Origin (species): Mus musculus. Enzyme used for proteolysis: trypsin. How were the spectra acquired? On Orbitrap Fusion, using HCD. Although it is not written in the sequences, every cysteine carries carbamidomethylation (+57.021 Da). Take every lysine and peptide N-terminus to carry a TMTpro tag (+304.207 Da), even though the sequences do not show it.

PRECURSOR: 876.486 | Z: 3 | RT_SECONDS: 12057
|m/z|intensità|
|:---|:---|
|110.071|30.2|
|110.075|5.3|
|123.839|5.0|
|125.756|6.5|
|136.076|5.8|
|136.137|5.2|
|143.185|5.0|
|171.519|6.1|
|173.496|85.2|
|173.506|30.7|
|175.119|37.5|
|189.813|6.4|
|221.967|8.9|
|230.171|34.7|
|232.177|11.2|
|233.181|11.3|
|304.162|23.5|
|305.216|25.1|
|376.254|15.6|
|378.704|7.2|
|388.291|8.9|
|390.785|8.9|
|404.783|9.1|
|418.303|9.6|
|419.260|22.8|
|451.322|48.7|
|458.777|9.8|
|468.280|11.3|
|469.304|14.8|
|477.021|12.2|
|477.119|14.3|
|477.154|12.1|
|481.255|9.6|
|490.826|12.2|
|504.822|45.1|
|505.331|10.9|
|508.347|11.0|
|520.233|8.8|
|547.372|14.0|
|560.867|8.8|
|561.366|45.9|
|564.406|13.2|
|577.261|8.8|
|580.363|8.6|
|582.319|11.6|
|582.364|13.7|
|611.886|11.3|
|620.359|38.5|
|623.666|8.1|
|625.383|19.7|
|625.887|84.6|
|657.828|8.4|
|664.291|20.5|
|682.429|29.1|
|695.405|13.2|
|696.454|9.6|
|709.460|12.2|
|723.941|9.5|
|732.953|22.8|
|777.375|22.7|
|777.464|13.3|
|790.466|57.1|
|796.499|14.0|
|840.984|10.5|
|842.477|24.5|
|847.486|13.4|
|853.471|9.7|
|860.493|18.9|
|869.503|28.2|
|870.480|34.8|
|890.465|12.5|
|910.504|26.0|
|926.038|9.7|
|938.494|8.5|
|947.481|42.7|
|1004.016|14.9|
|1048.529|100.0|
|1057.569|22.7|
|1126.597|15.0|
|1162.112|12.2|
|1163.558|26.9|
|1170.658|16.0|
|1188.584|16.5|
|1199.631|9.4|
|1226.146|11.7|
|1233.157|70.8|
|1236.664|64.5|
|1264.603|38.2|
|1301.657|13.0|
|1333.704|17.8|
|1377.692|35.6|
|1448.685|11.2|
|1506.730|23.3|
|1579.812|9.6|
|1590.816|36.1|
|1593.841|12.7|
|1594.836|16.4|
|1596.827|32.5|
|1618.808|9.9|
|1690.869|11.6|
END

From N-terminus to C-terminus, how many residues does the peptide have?
Residues: 19.

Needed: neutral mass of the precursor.
(m/z − 1.00728) × 3 = 2626.436 Da.

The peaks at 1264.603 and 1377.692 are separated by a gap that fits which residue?
The match is leucine or isoleucine (L/I): gap 113.089, residue mass 113.084.

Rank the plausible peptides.
AKEALELTDTGLLSGSEER (0.99)

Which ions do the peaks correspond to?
{"y1": 175.119, "y2": 304.162, "tag ion": 305.216, "b1": 376.254, "b2^2+": 404.783, "b3^2+": 469.304, "b4^2+": 504.822, "y4": 520.233, "b5^2+": 561.366, "y5": 577.261, "b6^2+": 625.887, "y6": 664.291, "b7^2+": 682.429, "b8-18^2+": 723.941, "b8^2+": 732.953, "y7": 777.375, "b9^2+": 790.466, "b10^2+": 840.984, "b11-18^2+": 860.493, "b11^2+": 869.503, "precursor-18^3+": 870.480, "y8": 890.465, "b12^2+": 926.038, "y9": 947.481, "y10": 1048.529, "y18^2+": 1126.597, "y11": 1163.558, "y12": 1264.603, "y13": 1377.692, "y14": 1506.730, "y16": 1690.869}

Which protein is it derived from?
Cytoplasmic dynein 1 heavy chain 1 (Dync1h1, Q9JHU4), residues 1298 to 1316.

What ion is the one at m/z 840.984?
The signal at m/z 840.984 is annotated b10^2+: the first 10 residues (AKEALELTDT), charge 2+.

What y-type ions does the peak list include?
y1, y2, y4, y5, y6, y7, y8, y9, y10, y11, y12, y13, y14, y16 and y18.